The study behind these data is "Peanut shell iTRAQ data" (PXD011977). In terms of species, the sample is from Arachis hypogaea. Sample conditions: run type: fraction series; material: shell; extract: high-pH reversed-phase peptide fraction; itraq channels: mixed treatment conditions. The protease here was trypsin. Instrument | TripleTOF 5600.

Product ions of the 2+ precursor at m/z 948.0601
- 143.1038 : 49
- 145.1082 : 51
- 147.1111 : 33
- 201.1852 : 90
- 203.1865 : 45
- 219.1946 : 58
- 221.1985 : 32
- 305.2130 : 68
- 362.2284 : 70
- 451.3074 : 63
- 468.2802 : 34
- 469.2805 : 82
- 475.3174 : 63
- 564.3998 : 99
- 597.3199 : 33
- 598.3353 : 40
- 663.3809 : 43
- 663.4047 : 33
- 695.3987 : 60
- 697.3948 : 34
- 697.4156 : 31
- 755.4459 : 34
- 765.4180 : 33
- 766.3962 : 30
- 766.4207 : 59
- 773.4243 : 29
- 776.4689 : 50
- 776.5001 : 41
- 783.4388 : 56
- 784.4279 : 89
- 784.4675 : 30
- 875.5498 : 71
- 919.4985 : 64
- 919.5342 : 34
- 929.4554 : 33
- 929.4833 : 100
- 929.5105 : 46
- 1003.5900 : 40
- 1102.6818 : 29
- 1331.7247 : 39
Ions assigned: 564.40 (y2+ +LK(itraq8)) | 362.23 (b1+ +(itraq8)-G) | 475.32 (b2+ +I) | 663.40 (b4+ +ST) | 776.47 (b5+ +I) | 875.55 (b6+ +V) | 1003.59 (b7+ +Q) | 1102.68 (b8+ +V) | 1331.72 (b10+ +ND) | 305.21 (whole tag)
Match: (itraq8)-GISTIVQVNDLK(itraq8) (confidence 99%)
Modifications: an iTRAQ 8-plex tag on the N-terminus and an iTRAQ 8-plex tag on K12; Error: -15.4 ppm; Stretches of unproven order: S3-T4, N9-D10, L11-K12